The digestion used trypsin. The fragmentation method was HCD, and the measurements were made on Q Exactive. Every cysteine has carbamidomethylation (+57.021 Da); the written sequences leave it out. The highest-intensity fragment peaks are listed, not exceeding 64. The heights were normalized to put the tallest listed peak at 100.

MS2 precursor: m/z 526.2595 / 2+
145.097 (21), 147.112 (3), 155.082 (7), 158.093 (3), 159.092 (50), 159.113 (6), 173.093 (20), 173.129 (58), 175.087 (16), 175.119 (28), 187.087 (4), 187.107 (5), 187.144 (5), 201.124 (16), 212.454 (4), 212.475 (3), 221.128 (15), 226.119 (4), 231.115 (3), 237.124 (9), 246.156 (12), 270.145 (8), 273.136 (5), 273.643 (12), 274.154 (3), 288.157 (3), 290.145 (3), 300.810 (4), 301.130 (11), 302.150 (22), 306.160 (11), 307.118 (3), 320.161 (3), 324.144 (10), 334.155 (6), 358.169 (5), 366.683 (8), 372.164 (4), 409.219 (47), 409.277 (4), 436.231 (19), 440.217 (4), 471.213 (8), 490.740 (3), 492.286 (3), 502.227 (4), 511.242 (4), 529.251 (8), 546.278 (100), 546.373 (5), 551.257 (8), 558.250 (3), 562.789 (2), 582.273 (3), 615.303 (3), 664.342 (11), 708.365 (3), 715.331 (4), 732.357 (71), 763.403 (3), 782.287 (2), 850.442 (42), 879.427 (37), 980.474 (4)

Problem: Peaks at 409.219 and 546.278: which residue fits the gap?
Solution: For a gap of 137.059, the match is histidine (H), with residue mass 137.059.

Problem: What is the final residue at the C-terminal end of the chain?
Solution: R = arginine.

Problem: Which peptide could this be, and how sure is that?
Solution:
1. ATFWHYAR (almost certain)

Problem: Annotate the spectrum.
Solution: {"546.278": "y4", "732.357": "y5", "159.092": "Imm-W", "409.219": "y3", "879.427": "y6", "175.119": "y1", "302.150": "b3-H2O", "145.097": "a2", "173.093": "b2", "273.643": "y4^2+", "246.156": "y2", "306.160": "FW-CO internal", "301.130": "HY internal", "324.144": "WH internal", "471.213": "FWH internal", "366.683": "y5^2+", "529.251": "y4-NH3", "155.082": "b2-H2O", "334.155": "FW internal", "358.169": "y5-NH3^2+", "273.136": "HY-CO internal", "440.217": "y6^2+", "715.331": "y5-NH3", "980.474": "y7", "372.164": "HYA internal", "158.093": "y1-NH3", "320.161": "b3", "558.250": "WHYA internal", "490.740": "y7^2+"}

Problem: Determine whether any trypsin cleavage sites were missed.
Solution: None present.